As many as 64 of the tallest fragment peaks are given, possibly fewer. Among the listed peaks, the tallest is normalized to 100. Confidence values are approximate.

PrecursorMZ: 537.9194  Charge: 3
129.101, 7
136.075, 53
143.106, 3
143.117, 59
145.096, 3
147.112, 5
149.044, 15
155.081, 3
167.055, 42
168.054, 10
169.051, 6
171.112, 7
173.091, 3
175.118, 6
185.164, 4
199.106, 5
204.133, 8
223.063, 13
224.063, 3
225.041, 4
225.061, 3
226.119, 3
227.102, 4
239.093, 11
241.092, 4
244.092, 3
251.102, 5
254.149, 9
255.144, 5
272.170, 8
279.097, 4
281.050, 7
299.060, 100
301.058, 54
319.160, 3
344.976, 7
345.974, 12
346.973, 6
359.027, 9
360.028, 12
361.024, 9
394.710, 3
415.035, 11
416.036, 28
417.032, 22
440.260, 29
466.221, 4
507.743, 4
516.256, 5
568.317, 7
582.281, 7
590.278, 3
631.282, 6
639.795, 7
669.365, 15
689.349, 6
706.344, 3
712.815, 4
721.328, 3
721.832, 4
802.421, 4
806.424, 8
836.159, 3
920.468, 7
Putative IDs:
1. GLYDDQNHTQPAPR - 99%
Modified residues: none; Share of listed intensity explained: 33%; Bonds covered: 10 of 13; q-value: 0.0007; Protein: Uncharacterized protein (NITMOv2_3356, A0A0K2GFL3); Protein's organism: Nitrospira moscoviensis; Observed mass: 1610.736 Da; Stretches of unproven order: G1-L2, D5-Q6, P11-A12
Fragment matches:
175.118 → y1
272.170 → y2
440.260 → y4
568.317 → y5
669.365 → y6
806.424 → y7
920.468 → y8
582.281 → y10^2
639.795 → y11^2
721.328 → y12^2
171.112 → b2
255.144 → y2-NH3
394.710 → y7-H2O^2
516.256 → y9-NH3^2
631.282 → y11-NH3^2
712.815 → y12-NH3^2
143.117 → a2
136.075 → imm Y
721.832 → y12^2 iso1

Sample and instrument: The specimen is from Nitrospira moscoviensis. Conditions of this sample: run type: fraction series; strain: M-1; genome: NZ_CP011801.1; material: cells; medium: NOB mineral salts medium with nitrite; setting: membrane bioreactor, steady state; extract: soluble protein fraction, high pH reversed-phase fractionated; fraction: high pH fraction 2. Peptides were produced with trypsin as the protease. Tandem mass spectra were obtained on Q Exactive.